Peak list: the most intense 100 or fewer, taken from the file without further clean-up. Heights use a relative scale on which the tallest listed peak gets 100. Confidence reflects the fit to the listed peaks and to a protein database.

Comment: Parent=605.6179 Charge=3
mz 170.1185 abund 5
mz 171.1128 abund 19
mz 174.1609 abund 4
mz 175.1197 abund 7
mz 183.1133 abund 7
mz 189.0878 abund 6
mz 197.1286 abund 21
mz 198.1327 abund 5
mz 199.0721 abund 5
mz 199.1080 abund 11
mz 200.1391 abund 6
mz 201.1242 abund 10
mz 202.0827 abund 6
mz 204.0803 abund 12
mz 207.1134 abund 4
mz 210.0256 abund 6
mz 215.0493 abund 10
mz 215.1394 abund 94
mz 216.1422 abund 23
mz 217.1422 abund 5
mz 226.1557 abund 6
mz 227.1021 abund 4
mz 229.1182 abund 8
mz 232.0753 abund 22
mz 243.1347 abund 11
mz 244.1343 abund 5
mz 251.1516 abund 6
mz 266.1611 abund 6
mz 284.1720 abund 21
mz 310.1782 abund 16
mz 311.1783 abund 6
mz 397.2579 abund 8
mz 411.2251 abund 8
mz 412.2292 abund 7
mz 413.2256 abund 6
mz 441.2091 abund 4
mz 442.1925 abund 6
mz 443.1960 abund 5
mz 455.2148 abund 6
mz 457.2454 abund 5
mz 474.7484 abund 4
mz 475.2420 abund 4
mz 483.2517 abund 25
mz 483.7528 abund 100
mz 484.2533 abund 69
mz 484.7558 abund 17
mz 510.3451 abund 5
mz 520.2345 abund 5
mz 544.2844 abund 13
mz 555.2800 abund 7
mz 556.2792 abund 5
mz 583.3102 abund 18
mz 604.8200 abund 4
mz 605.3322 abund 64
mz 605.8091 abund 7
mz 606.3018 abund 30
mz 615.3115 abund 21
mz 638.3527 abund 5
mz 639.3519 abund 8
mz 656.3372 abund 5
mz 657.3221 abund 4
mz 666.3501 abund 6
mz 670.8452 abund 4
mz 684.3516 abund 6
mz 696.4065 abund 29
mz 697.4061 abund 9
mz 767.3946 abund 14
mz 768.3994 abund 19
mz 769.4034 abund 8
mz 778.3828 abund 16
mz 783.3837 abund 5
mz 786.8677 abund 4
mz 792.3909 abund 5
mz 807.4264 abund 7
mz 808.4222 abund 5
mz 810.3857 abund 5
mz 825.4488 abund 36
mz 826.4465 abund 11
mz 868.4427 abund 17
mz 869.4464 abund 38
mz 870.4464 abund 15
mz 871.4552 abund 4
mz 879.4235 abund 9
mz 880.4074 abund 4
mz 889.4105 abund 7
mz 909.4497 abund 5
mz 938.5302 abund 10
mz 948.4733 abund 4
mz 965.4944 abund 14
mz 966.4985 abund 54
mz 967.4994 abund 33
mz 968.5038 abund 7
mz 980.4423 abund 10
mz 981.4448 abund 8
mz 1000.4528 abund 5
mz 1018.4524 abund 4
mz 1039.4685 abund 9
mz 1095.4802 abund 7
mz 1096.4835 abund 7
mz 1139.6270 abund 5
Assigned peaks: [(284.17, "y2"), (397.26, "y3"), (510.35, "y4"), (696.41, "y6"), (825.45, "y7"), (413.23, "y7++"), (938.53, "y8"), (1139.63, "y10"), (670.85, "y13++"), (792.39, "y15++"), (232.08, "b2"), (266.16, "y2-H2O"), (807.43, "y7-H2O"), (783.38, "y15-H2O++"), (204.08, "a2"), (697.41, "y6 iso1"), (826.45, "y7 iso1")]
Peptide candidates:
- AC[Carbamidomethyl]ENGGSSNIEGEILHK (secure)
Modifications: carbamidomethylation on C2 | Chemical formula: C73H119N23O29S | Precursor error: +3.0 ppm | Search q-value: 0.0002 | Observed mass: 1813.832 Da | Order not fixed by the main ion series: A1-C2, E3-N4, G5-S7, S8-N9, G12-E13, H16-K17
Probable second peptide in the scan: EIPTENITYK (2+, m/z 604.32): b2 243.13, y2 310.18, y3 411.23, y5 638.35, y6 767.39, y7 868.44, y8 965.49

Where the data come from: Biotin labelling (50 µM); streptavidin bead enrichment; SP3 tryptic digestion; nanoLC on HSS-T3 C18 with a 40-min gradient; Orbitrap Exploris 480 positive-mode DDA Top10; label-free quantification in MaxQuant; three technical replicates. Sample conditions: organism: Plasmodium falciparum; strain: NF54; extract: streptavidin pull-down of biotinylated proteins; method: nanoLC-MS/MS Orbitrap Exploris 480 DDA positive mode. enzyme=trypsin. The data were collected using HCD fragmentation.